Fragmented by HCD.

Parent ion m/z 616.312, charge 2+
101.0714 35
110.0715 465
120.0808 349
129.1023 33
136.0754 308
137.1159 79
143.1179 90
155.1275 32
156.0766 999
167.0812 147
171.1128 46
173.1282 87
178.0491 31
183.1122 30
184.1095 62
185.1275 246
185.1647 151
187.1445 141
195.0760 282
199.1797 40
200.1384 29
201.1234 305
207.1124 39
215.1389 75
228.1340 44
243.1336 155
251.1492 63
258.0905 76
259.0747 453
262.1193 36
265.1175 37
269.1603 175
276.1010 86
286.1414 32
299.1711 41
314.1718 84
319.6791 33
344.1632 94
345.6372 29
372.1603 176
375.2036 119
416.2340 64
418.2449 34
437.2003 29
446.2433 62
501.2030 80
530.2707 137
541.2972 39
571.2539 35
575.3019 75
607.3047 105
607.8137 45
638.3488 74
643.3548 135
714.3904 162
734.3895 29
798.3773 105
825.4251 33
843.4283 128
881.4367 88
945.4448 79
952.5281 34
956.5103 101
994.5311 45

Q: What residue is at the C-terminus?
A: Histidine [H].

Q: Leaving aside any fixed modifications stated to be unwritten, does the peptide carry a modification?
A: Yes, the peptide carries oxidation on M2.

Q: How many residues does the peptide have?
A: It has 10 residues.

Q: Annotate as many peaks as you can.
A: 156.0766 [y1]; 269.1603 [y2]; 530.2707 [y4]; 643.3548 [y5]; 714.3904 [y6]; 843.4283 [y7]; 956.5103 [y8]; 276.1010 [b2]; 251.1492 [y2-H2O]; 825.4251 [y7-H2O]; 258.0905 [b2-H2O]; 259.0747 [b2-NH3]; 372.1603 [b3-NH3]; 501.2030 [b4-NH3]; 571.2539 [b5-H2O]; 638.3488 [b6-CH4SO]; 798.3773 [b7-H2O]; 945.4448 [b8-H2O]; 101.0714 [a1]; 607.3047 [parent-H2O^2]; 185.1275 [internal AL]; 200.1384 [internal LN-CO]; 215.1389 [internal LE-CO]; 228.1340 [internal LN]; 243.1336 [internal LE]; 262.1193 [internal NF]; 299.1711 [internal ALN]; 314.1718 [internal LEA]; 375.2036 [internal LNF]; 110.0715 [imm(H)]; 120.0808 [imm(F)]

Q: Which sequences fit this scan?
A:
  QM(+15.99)LEALNFLH | 0.99